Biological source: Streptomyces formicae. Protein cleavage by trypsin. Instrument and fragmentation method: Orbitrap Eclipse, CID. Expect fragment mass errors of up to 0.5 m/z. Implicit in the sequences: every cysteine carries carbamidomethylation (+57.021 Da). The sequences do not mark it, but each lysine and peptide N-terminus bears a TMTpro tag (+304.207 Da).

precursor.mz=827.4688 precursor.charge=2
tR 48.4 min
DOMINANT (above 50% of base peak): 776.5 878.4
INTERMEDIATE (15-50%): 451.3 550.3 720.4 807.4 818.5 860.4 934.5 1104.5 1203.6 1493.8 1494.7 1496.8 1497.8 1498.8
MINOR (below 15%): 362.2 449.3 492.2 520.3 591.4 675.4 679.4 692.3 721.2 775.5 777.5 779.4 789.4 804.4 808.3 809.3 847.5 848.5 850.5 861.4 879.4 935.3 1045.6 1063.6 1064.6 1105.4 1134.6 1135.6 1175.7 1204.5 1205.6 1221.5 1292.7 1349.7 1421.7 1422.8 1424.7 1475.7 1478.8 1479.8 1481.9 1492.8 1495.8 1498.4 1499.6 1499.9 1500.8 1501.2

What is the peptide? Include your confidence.
GSAAESAPEVK
Est. probability: 0.99

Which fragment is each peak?
- y1, 451.3
- y2, 550.3
- y3, 679.4
- y4, 776.5
- y5, 847.5
- y6, 934.5
- y7, 1063.6
- y8, 1134.6
- y9, 1205.6
- y10, 1292.7
- b1, 362.2
- b2, 449.3
- b3, 520.3
- b4, 591.4
- b5, 720.4
- b6, 807.4
- b7, 878.4
- b9, 1104.5
- b10, 1203.6
- y7-H2O, 1045.6
- b6-H2O, 789.4
- b7-H2O, 860.4
- a3, 492.2
- a7, 850.5
- precursor-H2O++, 818.5
- b5 isotope, 721.2
- y4 isotope, 777.5
- b6 isotope, 808.3
- y5 isotope, 848.5
- b7-H2O isotope, 861.4
- b7 isotope, 879.4
- y7 isotope, 1064.6
- b9 isotope, 1105.4
- y8 isotope, 1135.6
- b10 isotope, 1204.5

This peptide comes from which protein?
Zinc carboxypeptidase (KY5_5133c, A0A291QEK4), residues 287 to 297.

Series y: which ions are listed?
y1, y2, y3, y4, y5, y6, y7, y8, y9 and y10.